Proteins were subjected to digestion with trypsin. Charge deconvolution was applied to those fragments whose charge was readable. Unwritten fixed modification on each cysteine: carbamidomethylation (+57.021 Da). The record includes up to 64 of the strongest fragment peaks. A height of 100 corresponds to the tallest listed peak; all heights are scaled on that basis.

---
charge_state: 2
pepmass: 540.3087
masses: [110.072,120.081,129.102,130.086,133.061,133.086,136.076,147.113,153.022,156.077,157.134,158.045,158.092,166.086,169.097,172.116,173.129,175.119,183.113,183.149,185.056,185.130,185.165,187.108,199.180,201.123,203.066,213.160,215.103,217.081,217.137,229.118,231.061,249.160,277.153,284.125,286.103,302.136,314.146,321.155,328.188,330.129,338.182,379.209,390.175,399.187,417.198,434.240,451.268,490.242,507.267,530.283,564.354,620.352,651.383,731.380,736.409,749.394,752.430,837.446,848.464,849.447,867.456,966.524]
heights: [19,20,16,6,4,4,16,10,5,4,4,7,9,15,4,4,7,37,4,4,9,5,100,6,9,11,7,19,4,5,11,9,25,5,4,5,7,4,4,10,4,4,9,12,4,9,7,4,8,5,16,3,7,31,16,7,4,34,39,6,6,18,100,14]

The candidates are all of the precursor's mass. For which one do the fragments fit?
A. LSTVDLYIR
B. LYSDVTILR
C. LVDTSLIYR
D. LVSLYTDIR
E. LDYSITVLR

LVDTSLIYR, option C. Matching b and y ions: 5 for A, 3 for B, 10 for C, 5 for D and 3 for E.

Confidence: 0.99
Interpreted peaks:
136.076 → imm(Y)
158.092 → y1-NH3
173.129 → int(SL-CO)
175.119 → y1
183.113 → int(SL-H2O)
185.165 → a2
187.108 → int(VD-CO)
201.123 → int(SL)
213.160 → b2
215.103 → int(VD)
217.081 → int(DT)
249.160 → int(IY-CO)
277.153 → int(IY)
321.155 → y2-NH3
328.188 → b3
338.182 → y2
417.198 → int(DTSL)
451.268 → y3
564.354 → y4
651.383 → y5
752.430 → y6
849.447 → y7-H2O
867.456 → y7
966.524 → y8